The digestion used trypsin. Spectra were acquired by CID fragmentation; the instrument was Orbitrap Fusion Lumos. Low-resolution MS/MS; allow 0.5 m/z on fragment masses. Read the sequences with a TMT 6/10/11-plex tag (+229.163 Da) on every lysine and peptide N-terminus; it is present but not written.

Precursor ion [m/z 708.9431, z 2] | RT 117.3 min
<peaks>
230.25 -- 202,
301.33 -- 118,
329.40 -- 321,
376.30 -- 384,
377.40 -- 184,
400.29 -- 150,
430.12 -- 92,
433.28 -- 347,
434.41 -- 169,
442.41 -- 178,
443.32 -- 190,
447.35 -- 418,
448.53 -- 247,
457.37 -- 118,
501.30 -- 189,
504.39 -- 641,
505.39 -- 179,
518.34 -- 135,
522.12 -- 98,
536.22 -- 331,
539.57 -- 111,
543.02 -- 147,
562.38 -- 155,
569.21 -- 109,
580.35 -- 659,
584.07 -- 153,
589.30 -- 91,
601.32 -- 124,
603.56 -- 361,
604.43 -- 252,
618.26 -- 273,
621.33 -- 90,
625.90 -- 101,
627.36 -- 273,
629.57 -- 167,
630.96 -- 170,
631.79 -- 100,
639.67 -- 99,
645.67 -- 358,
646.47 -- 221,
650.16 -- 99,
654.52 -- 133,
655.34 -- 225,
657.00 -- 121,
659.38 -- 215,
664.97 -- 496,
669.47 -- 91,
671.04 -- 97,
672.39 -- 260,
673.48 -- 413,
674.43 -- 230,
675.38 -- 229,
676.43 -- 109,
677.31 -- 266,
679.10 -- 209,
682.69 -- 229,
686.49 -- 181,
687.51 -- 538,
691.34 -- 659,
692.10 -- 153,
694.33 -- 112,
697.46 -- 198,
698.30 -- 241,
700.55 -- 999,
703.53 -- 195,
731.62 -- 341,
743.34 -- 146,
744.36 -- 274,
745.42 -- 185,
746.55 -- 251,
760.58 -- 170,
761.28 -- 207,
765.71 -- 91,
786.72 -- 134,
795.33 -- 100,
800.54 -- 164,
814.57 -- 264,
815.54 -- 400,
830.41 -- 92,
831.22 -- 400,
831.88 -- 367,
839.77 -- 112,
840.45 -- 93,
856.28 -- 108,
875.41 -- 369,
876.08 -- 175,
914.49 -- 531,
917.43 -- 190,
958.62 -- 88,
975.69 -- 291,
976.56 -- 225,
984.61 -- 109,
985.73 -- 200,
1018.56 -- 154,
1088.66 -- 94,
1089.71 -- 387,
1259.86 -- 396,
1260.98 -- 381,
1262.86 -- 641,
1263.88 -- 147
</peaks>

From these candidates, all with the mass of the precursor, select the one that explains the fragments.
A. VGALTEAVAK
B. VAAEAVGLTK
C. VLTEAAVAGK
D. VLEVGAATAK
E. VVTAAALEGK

C, sequence VLTEAAVAGK.

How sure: 0.99
Peak assignments:
301.33  a(1)
329.40  b(1)
376.30  y(1)
433.28  y(2)
442.41  b(2)
504.39  y(3)
505.39  y(3) iso1
603.56  y(4)
654.52  b(4)-H2O
672.39  b(4)
743.34  b(5)
814.57  b(6)
975.69  y(8)
976.56  y(8) iso1
984.61  b(8)
1088.66  y(9)